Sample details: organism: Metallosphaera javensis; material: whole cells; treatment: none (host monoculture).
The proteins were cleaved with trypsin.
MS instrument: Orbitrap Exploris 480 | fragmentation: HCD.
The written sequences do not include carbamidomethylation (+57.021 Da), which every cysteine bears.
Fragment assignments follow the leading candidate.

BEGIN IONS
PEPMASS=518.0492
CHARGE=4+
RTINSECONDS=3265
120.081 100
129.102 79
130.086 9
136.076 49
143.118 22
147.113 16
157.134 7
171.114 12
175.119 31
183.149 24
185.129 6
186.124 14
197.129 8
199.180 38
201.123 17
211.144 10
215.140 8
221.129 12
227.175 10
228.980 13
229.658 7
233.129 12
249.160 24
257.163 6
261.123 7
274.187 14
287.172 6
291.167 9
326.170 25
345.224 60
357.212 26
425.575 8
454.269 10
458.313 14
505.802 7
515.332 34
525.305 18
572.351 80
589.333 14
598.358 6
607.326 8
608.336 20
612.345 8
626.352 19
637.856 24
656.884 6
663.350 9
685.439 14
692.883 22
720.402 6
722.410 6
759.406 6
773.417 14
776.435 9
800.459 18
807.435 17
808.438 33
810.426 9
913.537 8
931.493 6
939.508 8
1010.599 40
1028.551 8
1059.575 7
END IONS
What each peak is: 120.081 F immonium | 143.118 int. LG-CO | 157.134 int. LA-CO | 171.114 int. LG | 175.119 y1 | 183.149 int. PI-CO | 185.129 int. LA | 186.124 int. GK | 211.144 int. PI | 229.658 y4++ | 257.163 y2-NH3 | 274.187 y2 | 287.172 int. TGK | 326.170 int. IDP | 345.224 y3 | 357.212 b3 | 454.269 b4 | 458.313 y4 | 505.802 y10++ | 515.332 y5 | 525.305 b5 | 572.351 y6 | 598.358 y12++ | 608.336 b6-H2O | 626.352 b6 | 685.439 y7 | 692.883 b13++ | 722.410 y14++ | 773.417 b7 | 800.459 y8 | 913.537 y9 | 931.493 b9 | 939.508 b19-NH3++ | 1010.599 y10 | 1059.575 b10
ID: KIDPATFTGKPIDLGGLAVR
Certainty: 99%
Close rivals: none
Molecular formula: C94H157N25O27; Calculated monoisotopic mass: 2068.1681 Da; Specificity: one end was not made by the enzyme; Order not fixed by the main ion series: K1-D3